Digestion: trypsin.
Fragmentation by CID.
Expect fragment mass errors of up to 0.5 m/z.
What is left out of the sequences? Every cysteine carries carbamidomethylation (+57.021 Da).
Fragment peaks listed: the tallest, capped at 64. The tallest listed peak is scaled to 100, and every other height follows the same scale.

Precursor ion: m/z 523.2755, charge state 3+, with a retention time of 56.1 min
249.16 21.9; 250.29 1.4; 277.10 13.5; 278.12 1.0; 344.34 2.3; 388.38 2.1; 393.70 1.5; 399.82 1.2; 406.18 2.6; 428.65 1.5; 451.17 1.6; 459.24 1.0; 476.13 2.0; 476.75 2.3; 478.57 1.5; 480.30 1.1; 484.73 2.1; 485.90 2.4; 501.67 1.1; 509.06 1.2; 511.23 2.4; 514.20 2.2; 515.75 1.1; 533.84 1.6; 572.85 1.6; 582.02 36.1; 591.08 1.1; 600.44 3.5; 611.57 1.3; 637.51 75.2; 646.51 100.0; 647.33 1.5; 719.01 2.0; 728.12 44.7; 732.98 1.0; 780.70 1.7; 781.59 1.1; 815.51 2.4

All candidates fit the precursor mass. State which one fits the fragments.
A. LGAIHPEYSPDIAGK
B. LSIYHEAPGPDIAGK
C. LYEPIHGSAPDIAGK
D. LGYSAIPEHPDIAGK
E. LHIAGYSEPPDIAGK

Choice C (LYEPIHGSAPDIAGK). Ion matches (b and y): 7 for A, 6 for B, 12 for C, 6 for D and 6 for E.

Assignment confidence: almost certain, 99%
Peak labels: 646.51: y13++, 637.51: y13-H2O++, 728.12: y14++, 582.02: y12++, 249.16: a2, 277.10: b2, 600.44: y6, 406.18: b3, 815.51: y9, 485.90: y14+++, 476.75: y10++, 484.73: b9++